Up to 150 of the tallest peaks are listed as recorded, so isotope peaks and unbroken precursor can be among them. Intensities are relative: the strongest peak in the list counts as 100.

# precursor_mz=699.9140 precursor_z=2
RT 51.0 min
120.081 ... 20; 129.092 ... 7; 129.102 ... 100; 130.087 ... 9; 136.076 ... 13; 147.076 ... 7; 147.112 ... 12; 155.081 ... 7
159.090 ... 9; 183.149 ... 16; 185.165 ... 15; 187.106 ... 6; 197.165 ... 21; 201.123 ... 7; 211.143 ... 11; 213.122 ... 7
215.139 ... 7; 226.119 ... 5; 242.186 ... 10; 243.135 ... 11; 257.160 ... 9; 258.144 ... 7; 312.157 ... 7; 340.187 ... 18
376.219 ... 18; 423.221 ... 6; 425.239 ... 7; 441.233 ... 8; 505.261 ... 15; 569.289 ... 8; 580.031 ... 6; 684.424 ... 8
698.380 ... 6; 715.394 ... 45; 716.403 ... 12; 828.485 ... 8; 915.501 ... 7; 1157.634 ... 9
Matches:
1. KIELSLPIETQK (near certain, 99%)
PTMs: none; Molecular formula: C63H111N15O20; Calculated monoisotopic mass: 1397.8130 Da; Share of listed intensity explained: 60%; Backbone bonds with an ion: 7 of 11; Observed mass: 1397.813 Da
Matched peaks: 129.102 [y1-H2O], 130.087 [y1-NH3], 147.112 [y1], 242.186 [b2], 257.160 [y2-H2O], 258.144 [y2-NH3], 340.187 [int(PIE)], 376.219 [y3], 441.233 [int(PIET)], 505.261 [y4], 569.289 [int(PIETQ)], 684.424 [b6], 715.394 [y6], 716.403 [y6 isotope], 828.485 [y7], 915.501 [y8], 1157.634 [y10]

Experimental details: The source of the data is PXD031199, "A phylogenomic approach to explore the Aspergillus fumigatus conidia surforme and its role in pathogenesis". Sample details: material: conidial surface peptides (trypsin shaving); medium: potato dextrose agar. The enzyme used for digestion was trypsin. Mass spectrometer: Q Exactive HF.